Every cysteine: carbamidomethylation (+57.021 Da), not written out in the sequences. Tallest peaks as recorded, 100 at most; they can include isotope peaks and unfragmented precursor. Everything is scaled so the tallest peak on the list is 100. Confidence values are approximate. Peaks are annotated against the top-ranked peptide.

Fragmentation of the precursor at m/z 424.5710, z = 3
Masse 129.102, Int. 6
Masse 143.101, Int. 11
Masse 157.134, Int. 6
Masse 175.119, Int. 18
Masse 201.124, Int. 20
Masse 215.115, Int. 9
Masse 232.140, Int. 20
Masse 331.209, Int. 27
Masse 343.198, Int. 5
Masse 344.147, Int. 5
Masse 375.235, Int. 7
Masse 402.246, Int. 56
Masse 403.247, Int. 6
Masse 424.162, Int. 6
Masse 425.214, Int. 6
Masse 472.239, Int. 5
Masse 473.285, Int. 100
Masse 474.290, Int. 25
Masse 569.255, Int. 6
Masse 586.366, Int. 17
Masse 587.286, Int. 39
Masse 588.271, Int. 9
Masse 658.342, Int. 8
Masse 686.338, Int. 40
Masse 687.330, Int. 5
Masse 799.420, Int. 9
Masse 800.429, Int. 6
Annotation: y5 at 473.285, y4 at 402.246, b6 at 686.338, y3 at 331.209, y5 13C at 474.290, y2 at 232.140, y1 at 175.119, y6 at 586.366, y2-NH3 at 215.115, b7 at 799.420, a6 at 658.342, b5-H2O at 569.255, y4 13C at 403.247, b7 13C at 800.429, b4 at 472.239, internal-DVE at 344.147, b3 at 343.198
Best match: KDVEDVLAAVGR - confident, 99%
Modified residues: none
Formula: C54H94N16O19
Precursor error: +2.4 ppm
Bond coverage: 8 of 11
Source protein: GTP pyrophosphokinase rsh (rsh, Q57E90)
Position in protein: 520-531
Organism: Brucella abortus
Measured neutral mass: 1270.691 Da

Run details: The origin of the sample is Brucella abortus. Proteins were proteolysed with trypsin. Note that the instrument was Q Exactive.